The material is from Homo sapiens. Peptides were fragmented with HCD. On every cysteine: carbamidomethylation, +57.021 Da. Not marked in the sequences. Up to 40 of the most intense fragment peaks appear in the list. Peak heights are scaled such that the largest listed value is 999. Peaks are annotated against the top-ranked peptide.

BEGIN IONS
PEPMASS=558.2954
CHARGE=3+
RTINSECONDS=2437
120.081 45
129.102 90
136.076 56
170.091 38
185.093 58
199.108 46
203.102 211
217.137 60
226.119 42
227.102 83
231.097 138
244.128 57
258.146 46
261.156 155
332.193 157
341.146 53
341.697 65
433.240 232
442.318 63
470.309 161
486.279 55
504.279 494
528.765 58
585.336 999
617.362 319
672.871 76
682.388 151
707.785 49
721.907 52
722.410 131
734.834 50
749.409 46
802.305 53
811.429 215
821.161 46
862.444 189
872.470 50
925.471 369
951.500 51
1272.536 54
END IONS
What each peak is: y2 +NK 261.156 | y3 +A 332.193 | y4 +T 433.240 | y5 +A 504.279 | y6 +L 617.362 | y8 +NM 862.444 | b4 470.309 | b5 +D 585.336 | b6 +P 682.388 | b6^2+ 341.697 | b7 +E 811.429 | b8 +N 925.471 | b9^2+ +M 528.765 | y1-H2O 129.102 | y2-NH3 244.128 | internal PE-CO 199.108 | internal PE 227.102 | internal PEN 341.146
Candidate: RTLVDPENMLATANK, probability 99%
Modified residues: none | Chemical formula: C70H121N21O24S | Protein's organism: Homo sapiens | Neutral mass: 1671.864 Da